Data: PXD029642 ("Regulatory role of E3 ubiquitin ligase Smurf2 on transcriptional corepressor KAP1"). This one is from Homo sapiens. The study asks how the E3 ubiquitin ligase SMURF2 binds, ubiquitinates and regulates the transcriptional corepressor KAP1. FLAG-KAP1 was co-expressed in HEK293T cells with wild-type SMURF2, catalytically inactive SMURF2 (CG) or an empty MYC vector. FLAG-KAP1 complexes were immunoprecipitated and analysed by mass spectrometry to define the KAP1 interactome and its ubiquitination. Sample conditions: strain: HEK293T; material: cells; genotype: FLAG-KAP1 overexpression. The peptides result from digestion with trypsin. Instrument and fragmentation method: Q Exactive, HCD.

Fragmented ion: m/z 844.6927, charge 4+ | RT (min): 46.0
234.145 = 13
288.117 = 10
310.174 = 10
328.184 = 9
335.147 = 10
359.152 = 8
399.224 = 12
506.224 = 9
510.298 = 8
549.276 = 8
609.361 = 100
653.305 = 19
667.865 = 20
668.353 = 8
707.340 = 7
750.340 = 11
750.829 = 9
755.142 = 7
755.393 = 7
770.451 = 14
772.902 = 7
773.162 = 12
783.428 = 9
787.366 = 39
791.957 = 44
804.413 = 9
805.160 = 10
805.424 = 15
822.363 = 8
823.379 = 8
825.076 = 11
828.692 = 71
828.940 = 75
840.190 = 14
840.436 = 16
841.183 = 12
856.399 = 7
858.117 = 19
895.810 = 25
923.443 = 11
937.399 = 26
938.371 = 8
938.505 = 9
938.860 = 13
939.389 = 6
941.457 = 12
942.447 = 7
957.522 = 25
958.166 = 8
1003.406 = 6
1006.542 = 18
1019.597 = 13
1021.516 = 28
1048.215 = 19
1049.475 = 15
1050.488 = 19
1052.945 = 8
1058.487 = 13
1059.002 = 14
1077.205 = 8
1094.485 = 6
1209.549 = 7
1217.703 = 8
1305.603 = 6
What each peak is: y2 = 234.145; b3 = 288.117; b4 = 359.152; b5 = 506.224; y10²⁺ = 510.298; y13²⁺ = 667.865; b8 = 804.413; y25³⁺ = 825.076; parent-CH4SO⁴⁺ = 828.692; parent-CH4SO⁴⁺ isotope = 828.940; parent-H2O⁴⁺ = 840.190; parent-NH3⁴⁺ = 840.436; y26³⁺ = 858.117; y27³⁺ = 895.810; y28³⁺ = 938.505; y29³⁺ = 957.522; y30³⁺ = 1006.542; y10 = 1019.597; b21²⁺ = 1021.516; b32³⁺ = 1048.215; b33³⁺ = 1077.205
Top hit: SAEAFGKIVAERPGTNSTGPAPM[Oxidation]APPRAPGPLSK, probability 0.90
Modified residues: oxidation on M23 | Explained intensity: 42% | Cleavages seen: 11 of 33 | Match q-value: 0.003